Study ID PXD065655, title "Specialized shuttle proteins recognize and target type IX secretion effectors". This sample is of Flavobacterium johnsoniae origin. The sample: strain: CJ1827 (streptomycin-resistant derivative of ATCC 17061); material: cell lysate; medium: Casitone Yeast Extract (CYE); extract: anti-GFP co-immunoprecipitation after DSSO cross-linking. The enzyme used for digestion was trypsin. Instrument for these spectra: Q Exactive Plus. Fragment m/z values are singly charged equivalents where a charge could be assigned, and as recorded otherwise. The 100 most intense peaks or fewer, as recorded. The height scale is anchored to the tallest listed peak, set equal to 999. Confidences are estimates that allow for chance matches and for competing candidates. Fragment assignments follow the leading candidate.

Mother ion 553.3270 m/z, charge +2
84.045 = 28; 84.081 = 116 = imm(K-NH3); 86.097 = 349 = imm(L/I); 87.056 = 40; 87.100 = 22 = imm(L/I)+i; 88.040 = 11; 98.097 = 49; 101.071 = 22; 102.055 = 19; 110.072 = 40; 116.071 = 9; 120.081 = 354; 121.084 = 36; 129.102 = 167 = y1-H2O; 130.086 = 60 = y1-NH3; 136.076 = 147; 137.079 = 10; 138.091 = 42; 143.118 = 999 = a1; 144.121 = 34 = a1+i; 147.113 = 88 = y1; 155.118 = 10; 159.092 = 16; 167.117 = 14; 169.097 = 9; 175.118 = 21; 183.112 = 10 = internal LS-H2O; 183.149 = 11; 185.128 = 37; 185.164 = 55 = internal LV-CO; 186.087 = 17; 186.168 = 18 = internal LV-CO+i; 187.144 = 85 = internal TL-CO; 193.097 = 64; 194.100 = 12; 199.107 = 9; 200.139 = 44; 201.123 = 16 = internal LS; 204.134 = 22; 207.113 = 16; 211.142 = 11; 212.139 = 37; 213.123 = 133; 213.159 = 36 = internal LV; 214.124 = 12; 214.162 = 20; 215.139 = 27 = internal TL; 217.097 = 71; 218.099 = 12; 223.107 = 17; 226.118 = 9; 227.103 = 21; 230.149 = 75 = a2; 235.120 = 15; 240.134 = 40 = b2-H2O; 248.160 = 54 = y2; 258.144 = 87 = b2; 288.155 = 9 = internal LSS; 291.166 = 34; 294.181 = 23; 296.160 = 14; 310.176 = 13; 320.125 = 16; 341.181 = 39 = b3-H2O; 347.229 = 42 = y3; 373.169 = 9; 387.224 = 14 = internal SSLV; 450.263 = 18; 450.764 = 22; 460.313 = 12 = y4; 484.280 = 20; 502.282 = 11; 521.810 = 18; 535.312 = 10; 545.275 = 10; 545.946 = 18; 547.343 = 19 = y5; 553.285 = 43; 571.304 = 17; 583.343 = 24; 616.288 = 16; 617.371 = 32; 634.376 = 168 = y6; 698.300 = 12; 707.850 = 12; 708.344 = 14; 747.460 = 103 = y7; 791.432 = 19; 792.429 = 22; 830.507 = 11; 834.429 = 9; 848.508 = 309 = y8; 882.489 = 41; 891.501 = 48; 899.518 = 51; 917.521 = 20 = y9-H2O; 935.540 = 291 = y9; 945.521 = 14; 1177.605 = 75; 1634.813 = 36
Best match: (cam)-LSTLSSLVTK
ID confidence: moderate, 80%